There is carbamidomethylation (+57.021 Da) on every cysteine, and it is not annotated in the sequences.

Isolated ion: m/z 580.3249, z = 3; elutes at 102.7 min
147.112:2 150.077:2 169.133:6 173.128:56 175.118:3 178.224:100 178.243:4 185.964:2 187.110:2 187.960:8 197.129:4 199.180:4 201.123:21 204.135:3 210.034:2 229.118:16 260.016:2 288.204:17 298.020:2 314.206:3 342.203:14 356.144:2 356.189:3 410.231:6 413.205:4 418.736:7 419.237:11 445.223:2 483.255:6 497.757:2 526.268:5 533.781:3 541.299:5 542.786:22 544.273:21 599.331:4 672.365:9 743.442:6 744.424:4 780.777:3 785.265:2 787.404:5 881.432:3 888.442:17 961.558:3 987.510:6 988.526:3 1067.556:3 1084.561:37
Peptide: SILDLLPVTDKPNEGK - secure
Modified residues: none
Elemental formula: C77H131N19O26
Calculated mass: 1737.9513 Da
Precursor mass error: +0.9 ppm
Explained intensity: 55%
Cleavage: one end was not made by the enzyme
Residues the ladder does not order: S1-I2, D4-L5, P12-E14
Identified fragments: 173.128 is a(2), 1084.561 is y(10), 542.786 is y(10)++, 544.273 is y(5), 201.123 is b(2), 888.442 is y(8), 229.118 is int(LD), 342.203 is int(ILD), 672.365 is y(6), 169.133 is int(PV-CO), 987.510 is y(9), 541.299 is int(PVTDK), 526.268 is y(5)-H2O, 787.404 is y(7), 413.205 is int(PVTD), 197.129 is int(PV), 599.331 is y(11)++, 204.135 is y(2), 533.781 is y(10)-H2O++, 314.206 is b(3), 147.112 is y(1), 187.110 is y(2)-NH3

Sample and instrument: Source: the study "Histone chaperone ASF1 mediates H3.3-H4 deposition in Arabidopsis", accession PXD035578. The biological material was derived from Arabidopsis thaliana. Cleavage enzyme: trypsin. Ion dissociation was performed by HCD.